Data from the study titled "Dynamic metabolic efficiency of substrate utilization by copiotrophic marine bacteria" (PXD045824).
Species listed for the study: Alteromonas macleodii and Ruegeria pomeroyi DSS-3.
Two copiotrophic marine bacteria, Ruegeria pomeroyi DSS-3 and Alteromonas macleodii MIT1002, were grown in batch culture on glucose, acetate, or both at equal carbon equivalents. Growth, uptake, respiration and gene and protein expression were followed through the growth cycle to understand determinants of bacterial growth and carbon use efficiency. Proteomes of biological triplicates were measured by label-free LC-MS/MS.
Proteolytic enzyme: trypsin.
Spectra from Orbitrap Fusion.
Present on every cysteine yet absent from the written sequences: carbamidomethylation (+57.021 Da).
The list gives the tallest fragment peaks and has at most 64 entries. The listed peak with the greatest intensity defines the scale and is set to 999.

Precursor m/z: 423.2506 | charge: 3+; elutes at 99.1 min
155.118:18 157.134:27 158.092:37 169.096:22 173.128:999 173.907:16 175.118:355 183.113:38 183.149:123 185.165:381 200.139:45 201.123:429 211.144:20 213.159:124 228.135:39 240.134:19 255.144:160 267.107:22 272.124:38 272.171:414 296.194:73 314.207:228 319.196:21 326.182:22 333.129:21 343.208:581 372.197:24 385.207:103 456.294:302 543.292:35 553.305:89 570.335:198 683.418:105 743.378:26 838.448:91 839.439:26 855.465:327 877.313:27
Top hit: SILVGDLNIAPR
ID confidence: 0.99
Chemical formula: C56H98N16O17
Share of listed intensity explained: 92%
Cleavages seen: 9 of 11
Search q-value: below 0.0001
Protein match: Exodeoxyribonuclease III, putative (SPO3425, Q5LMY7)
Position in protein: 145-156
Peak annotations: 158.09 is y1-NH3 | 169.10 is int(AP) | 173.13 is a2 | 175.12 is y1 | 183.11 is b2-H2O | 185.17 is int(LV-CO) | 200.14 is int(LN-CO) | 201.12 is b2 | 213.16 is int(LV) | 228.14 is int(LN) | 255.14 is y2-NH3 | 272.12 is int(VGD) | 272.17 is y2 | 296.19 is b3-H2O | 314.21 is b3 | 326.18 is y3-NH3 | 343.21 is y3 | 385.21 is int(LVGD) | 456.29 is y4 | 553.31 is y5-NH3 | 570.34 is y5 | 683.42 is y6 | 838.45 is y8-NH3 | 855.47 is y8